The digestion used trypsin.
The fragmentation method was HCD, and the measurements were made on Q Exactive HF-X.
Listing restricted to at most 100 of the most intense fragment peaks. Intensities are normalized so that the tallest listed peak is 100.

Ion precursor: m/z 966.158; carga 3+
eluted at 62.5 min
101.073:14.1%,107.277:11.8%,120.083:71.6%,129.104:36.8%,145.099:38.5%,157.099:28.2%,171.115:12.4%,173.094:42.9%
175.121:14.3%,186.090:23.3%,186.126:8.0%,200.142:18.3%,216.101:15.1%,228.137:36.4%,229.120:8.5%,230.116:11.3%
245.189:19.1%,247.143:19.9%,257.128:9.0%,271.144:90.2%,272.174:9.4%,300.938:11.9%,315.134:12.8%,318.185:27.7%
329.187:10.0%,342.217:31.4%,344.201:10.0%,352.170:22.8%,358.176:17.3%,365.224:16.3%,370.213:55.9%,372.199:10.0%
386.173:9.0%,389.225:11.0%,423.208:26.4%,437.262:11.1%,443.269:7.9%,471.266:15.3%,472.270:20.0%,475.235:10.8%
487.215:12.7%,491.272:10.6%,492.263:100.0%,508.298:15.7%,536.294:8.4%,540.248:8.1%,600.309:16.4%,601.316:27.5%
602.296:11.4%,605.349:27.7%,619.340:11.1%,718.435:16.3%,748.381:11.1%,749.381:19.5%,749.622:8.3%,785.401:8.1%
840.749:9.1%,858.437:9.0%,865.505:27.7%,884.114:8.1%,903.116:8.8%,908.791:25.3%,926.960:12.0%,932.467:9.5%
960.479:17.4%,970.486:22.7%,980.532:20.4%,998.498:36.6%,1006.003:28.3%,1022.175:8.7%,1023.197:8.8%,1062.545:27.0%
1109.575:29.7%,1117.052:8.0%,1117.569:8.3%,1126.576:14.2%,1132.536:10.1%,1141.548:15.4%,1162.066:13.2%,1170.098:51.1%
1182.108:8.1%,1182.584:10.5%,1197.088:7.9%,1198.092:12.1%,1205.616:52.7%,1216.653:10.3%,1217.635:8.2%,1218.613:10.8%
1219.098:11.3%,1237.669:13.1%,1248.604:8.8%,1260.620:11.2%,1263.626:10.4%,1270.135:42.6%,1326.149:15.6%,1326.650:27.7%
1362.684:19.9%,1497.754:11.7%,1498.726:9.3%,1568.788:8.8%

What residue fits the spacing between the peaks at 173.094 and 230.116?
The distance between the peaks is 57.022, which fits the residue mass of glycine (G), 57.021.

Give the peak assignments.
y4 at 492.26; immonium F at 120.08; y21++ at 1205.62; y20++ at 1170.10; b2 at 173.09; y22++ at 1270.14; a2 at 145.10; y9 at 1109.58; y17++ at 1006.00; y7 at 865.51; y5 at 605.35; y18++ at 1062.55; y24+++ at 908.79; int(GQ) at 186.09; y16++ at 970.49; y8 at 980.53; y24++ at 1362.68; y12++ at 749.38; precursor-NH3+++ at 960.48; b4 at 358.18; y6 at 718.44; int(SQ) at 216.10; y1 at 175.12; y19++ at 1126.58; immonium Q at 101.07; y10 at 1237.67; int(GQE) at 315.13; int(HFAM) at 487.22; y15++ at 926.96; y12 at 1497.75; b3 at 230.12; y10++ at 619.34; y4-NH3 at 475.24; int(SQL) at 329.19; y25+++ at 932.47; int(AGQE) at 386.17; y14++ at 858.44; int(AGQ) at 257.13; y13 at 1568.79; y19-H2O++ at 1117.57; b6-H2O at 540.25; y21-NH3++ at 1197.09

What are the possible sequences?
TAGQEASQLASHFAMEKEDFLLPGYR (90%)